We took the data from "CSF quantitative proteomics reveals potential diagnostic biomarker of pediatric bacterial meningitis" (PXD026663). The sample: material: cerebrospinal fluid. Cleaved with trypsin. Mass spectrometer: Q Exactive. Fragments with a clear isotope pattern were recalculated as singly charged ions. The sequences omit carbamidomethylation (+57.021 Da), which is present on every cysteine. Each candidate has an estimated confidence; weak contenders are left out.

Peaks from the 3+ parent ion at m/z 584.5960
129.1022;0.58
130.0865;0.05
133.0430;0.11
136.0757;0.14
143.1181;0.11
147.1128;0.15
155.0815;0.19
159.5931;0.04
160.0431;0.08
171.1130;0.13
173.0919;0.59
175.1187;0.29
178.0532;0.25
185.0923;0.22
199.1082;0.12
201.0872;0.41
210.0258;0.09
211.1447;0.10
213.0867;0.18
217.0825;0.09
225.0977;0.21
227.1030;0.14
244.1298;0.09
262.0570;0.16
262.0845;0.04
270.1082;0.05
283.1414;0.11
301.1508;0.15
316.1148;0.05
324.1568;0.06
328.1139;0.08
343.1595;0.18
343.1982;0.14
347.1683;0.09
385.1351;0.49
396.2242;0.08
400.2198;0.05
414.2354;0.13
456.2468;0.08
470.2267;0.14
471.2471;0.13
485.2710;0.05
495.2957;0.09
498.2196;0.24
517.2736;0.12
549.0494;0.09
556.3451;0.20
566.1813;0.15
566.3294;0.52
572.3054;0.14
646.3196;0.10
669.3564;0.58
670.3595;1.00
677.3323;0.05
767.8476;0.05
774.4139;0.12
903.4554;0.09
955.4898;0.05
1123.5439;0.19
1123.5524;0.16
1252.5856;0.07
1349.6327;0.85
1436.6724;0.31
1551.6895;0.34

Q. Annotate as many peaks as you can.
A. y1 175.1187; y3 347.1683; y5 517.2736; y6 646.3196; y7 774.4139; y8 903.4554; y10 1123.5439; y11 1252.5856; y12 1349.6327; y13 1436.6724; y14 1551.6895; b2 201.0872; b3 316.1148; y14-NH3 2+ 767.8476; b4-H2O 385.1351; a2 173.0919; GLGD internal 343.1595; imm(Y) 136.0757

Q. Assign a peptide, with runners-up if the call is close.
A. AEDSPEGYEKEGLGDR
Match confidence: 0.99

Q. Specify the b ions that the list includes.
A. b2 and b3.